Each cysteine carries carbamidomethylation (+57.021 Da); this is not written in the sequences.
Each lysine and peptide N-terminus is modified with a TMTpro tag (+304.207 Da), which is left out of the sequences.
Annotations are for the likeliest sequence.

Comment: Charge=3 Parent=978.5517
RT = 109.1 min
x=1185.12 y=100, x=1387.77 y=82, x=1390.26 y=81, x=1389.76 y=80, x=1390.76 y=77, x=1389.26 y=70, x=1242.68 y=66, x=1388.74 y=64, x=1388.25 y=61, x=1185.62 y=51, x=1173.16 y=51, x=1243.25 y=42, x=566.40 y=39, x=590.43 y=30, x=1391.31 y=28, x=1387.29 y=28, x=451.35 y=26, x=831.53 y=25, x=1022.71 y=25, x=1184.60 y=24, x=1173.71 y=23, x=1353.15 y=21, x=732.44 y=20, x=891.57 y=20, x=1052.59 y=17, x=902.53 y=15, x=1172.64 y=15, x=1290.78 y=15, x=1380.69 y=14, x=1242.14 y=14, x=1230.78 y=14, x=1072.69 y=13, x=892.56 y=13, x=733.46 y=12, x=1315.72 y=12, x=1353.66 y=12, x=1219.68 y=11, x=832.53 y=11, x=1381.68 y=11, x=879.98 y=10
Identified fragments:
451.35 → y1
566.40 → y2
891.57 → y5
1219.68 → y8
1290.78 → y9
1172.64 → y20^2
590.43 → b3
732.44 → b5
831.53 → b6
902.53 → b7
1072.69 → b9
1185.12 → b21^2
1242.14 → b22^2
733.46 → b5 iso1
832.53 → b6 iso1
892.56 → y5 iso1
Putative peptide: GIDAAVAAVSEELLATARPIDDK - strong, 90%
Modified residues: only the fixed ones; Bond coverage: 10 of 22; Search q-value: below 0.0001; Protein match: Chaperonin GroEL (groEL, A0A291QDT9); Position in protein: 118-140; Precursor neutral mass: 2932.633 Da; Residues whose order the peaks leave open: G1-D3, A8-V9, S10-L14, T16-R18, P19-D21

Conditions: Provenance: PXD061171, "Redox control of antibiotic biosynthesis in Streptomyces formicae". Origin (species): Streptomyces formicae. Sample details: material: whole-cell biomass; medium: SFM agar; time: 5 days growth. Proteolysis: trypsin. Setup: Orbitrap Eclipse, CID. The fragment scans are low resolution (about ±0.5 m/z).